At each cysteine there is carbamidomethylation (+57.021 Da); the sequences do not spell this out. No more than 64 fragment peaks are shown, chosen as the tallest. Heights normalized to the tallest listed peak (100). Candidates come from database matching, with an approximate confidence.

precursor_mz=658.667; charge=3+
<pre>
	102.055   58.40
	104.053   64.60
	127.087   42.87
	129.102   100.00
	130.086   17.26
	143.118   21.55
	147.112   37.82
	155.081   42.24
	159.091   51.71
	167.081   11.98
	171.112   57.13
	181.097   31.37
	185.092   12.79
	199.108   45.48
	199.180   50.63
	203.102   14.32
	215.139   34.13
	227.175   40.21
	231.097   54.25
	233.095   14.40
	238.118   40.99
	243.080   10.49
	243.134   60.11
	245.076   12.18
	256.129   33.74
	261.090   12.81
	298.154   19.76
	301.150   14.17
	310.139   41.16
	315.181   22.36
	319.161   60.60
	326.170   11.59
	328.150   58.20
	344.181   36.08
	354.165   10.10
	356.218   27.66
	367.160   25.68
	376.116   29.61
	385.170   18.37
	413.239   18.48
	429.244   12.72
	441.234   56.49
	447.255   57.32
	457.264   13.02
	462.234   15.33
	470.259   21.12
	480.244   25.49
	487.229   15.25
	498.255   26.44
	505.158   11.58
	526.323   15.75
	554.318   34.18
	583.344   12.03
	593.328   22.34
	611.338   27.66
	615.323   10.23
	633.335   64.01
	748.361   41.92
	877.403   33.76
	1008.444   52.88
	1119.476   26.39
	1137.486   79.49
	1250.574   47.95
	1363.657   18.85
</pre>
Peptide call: IGPTELLIEMEDWKGDK
Confidence: very high
Modifications: none
Chemical formula: C88H140N20O29S
Intensity explained: 94%
Bonds covered: 12 of 16
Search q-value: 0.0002
Observed mass: 1972.979 Da
Residues whose order the peaks leave open: I1-G2, P3-E5, G15-D16
Annotation: {"129.102": "y1-H2O", "1137.486": "y9", "104.053": "Imm-M", "633.335": "y5", "319.161": "y3", "243.134": "int(EL)", "102.055": "Imm-E", "328.150": "int(PTE)", "447.255": "y4", "171.112": "b2", "441.234": "int(PTEL)", "231.097": "int(TE)", "1008.444": "y8", "159.091": "Imm-W", "199.180": "int(LL-CO)", "1250.574": "y10", "199.108": "int(PT)", "127.087": "int(GP-CO)", "155.081": "int(GP)", "748.361": "y6", "310.139": "int(PTE-H2O)", "238.118": "int(GPT-H2O)", "227.175": "int(LL)", "147.112": "y1", "344.181": "int(TEL)", "554.318": "int(PTELL)", "215.139": "int(EL-CO)", "877.403": "y7", "256.129": "int(GPT)", "181.097": "int(PT-H2O)", "376.116": "int(MED)", "356.218": "int(ELL)", "611.338": "b6", "498.255": "b5", "1119.476": "y9-H2O", "480.244": "b5-H2O", "315.181": "int(WK)", "593.328": "b6-H2O", "143.118": "a2", "470.259": "a5", "1363.657": "y11", "385.170": "int(GPTE)", "130.086": "y1-NH3", "487.229": "int(DWKG)", "233.095": "int(EM-CO)", "203.102": "int(TE-CO)", "301.150": "y3-H2O", "457.264": "int(TELL)", "261.090": "int(EM)", "429.244": "y4-H2O", "245.076": "int(ED)", "583.344": "a6", "326.170": "int(TEL-H2O)", "505.158": "int(EMED)", "243.080": "int(EM-H2O)", "615.323": "y5-H2O"}

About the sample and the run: The specimen is from Rattus norvegicus. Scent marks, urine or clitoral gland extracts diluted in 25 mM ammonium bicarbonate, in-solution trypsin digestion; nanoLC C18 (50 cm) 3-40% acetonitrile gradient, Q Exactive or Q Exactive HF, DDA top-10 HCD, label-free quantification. Sample conditions: method: nanoLC-MS/MS, data-dependent acquisition, label-free. Protein digestion was performed with trypsin.